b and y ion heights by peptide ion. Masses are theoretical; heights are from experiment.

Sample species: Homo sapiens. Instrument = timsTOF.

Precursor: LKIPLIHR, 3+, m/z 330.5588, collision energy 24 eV
m/z 312.178; y 766; id y2
m/z 318.203; y 793; id y5^2
m/z 355.270; y 214; id b3
m/z 425.262; y 393; id y3
m/z 452.323; y 559; id b4
m/z 538.346; y 1000; id y4
m/z 565.407; y 152; id b5
m/z 635.399; y 648; id y5
m/z 748.483; y 255; id y6

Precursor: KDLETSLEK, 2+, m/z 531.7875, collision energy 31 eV
m/z 276.155; y 399; id y2
m/z 389.239; y 387; id y3
m/z 476.271; y 512; id y4
m/z 486.256; y 277; id b4
m/z 587.304; y 1000; id b5
m/z 674.336; y 482; id b6
m/z 787.420; y 515; id b7
m/z 819.446; y 307; id y7
m/z 916.462; y 268; id b8
m/z 934.473; y 143; id y8

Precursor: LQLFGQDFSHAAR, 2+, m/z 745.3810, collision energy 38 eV
m/z 242.150; y 676; id b2
m/z 317.193; y 169; id y3
m/z 355.234; y 1000; id b3
m/z 454.252; y 541; id y4
m/z 502.302; y 230; id b4
m/z 541.284; y 604; id y5
m/z 687.382; y 162; id b6
m/z 688.353; y 331; id y6
m/z 802.409; y 233; id b7
m/z 803.379; y 324; id y7
m/z 931.438; y 314; id y8
m/z 949.478; y 209; id b8
m/z 988.460; y 209; id y9
m/z 1036.510; y 318; id b9
m/z 1135.528; y 378; id y10
m/z 1173.569; y 166; id b10
m/z 1248.612; y 838; id y11

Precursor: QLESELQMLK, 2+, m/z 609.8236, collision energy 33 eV
m/z 242.150; y 312; id b2
m/z 260.197; y 564; id y2
m/z 519.296; y 218; id y4
m/z 587.267; y 410; id b5
m/z 700.351; y 359; id b6
m/z 828.410; y 1000; id b7
m/z 959.450; y 179; id b8
m/z 977.497; y 137; id y8
m/z 1072.534; y 256; id b9

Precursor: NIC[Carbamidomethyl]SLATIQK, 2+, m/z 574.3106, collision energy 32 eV
m/z 228.134; y 89; id b2
m/z 275.171; y 132; id y2
m/z 388.165; y 253; id b3
m/z 388.255; y 119; id y3
m/z 489.303; y 233; id y4
m/z 560.340; y 294; id y5
m/z 588.281; y 144; id b5
m/z 659.318; y 148; id b6
m/z 673.424; y 285; id y6
m/z 760.366; y 142; id b7
m/z 760.456; y 251; id y7
m/z 873.450; y 132; id b8
m/z 920.487; y 1000; id y8

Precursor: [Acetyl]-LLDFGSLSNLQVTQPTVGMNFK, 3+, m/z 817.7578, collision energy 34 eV
m/z 269.186; y 267; id b2
m/z 384.213; y 306; id b3
m/z 408.224; y 322; id y3
m/z 447.231; y 450; id y8^2
m/z 531.281; y 344; id b4
m/z 539.265; y 333; id y4
m/z 588.303; y 522; id b5
m/z 596.286; y 461; id y5
m/z 611.318; y 261; id y11^2
m/z 675.335; y 472; id b6
m/z 675.348; y 483; id y12^2
m/z 695.354; y 378; id y6
m/z 788.419; y 267; id b7
m/z 796.402; y 328; id y7
m/z 875.451; y 189; id b8
m/z 893.455; y 1000; id y8
m/z 932.485; y 383; id y17^2
m/z 989.494; y 433; id b9
m/z 1021.514; y 256; id y9
m/z 1034.530; y 372; id y19^2
m/z 1102.578; y 355; id b10
m/z 1122.561; y 489; id y10
m/z 1221.630; y 217; id y11
m/z 1329.705; y 256; id b12
m/z 1349.688; y 194; id y12

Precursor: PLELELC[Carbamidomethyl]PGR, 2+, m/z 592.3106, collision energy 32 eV
m/z 211.144; y 147; id b2
m/z 232.140; y 141; id y2
m/z 329.193; y 255; id y3
m/z 340.187; y 379; id b3
m/z 453.271; y 358; id b4
m/z 489.224; y 328; id y4
m/z 582.313; y 219; id b5
m/z 602.308; y 636; id y5
m/z 695.397; y 97; id b6
m/z 731.350; y 1000; id y6
m/z 844.435; y 255; id y7
m/z 855.428; y 141; id b7
m/z 973.477; y 408; id y8
m/z 1086.561; y 389; id y9

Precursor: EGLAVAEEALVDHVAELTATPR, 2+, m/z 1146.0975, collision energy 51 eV
m/z 371.193; y 889; id b4
m/z 470.261; y 849; id b5
m/z 545.304; y 1000; id y5
m/z 658.388; y 788; id y6
m/z 670.341; y 505; id b7
m/z 787.431; y 869; id y7
m/z 858.468; y 849; id y8
m/z 870.420; y 273; id b9
m/z 983.504; y 475; id b10
m/z 1082.573; y 455; id b11
m/z 1094.595; y 404; id y10
m/z 1209.622; y 444; id y11
m/z 1492.812; y 394; id y14

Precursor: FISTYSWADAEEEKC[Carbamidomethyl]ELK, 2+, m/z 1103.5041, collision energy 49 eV
m/z 261.160; y 662; id b2
m/z 348.192; y 769; id b3
m/z 449.239; y 1000; id b4
m/z 549.270; y 562; id y4
m/z 612.303; y 354; id b5
m/z 806.408; y 423; id y6
m/z 935.450; y 646; id y7
m/z 956.451; y 285; id b8
m/z 1064.493; y 477; id y8
m/z 1250.557; y 500; id y10
m/z 1507.673; y 408; id y12
m/z 1594.705; y 254; id y13